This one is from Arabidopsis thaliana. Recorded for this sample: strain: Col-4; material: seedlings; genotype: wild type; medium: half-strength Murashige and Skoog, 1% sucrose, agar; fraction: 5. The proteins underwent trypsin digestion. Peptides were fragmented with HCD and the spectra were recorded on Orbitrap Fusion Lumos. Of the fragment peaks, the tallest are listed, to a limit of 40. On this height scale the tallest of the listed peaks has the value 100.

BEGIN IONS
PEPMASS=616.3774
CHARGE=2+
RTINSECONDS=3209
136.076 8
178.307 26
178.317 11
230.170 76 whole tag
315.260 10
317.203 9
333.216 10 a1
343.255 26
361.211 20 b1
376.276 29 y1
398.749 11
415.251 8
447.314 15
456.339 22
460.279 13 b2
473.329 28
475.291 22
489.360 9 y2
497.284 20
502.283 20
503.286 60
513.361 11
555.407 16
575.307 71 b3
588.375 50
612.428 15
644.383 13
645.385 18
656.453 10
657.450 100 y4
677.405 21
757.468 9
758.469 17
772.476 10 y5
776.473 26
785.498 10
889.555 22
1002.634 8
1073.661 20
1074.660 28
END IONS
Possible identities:
1) (tmt)-MVDPALK(tmt): fairly high
Formula: C50[13C]8H100N10[15N]2O14S; Precursor mass error: -0.8 ppm; Explained intensity: 36%; Bond coverage: 5 of 6; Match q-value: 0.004; Precursor neutral mass: 1230.740 Da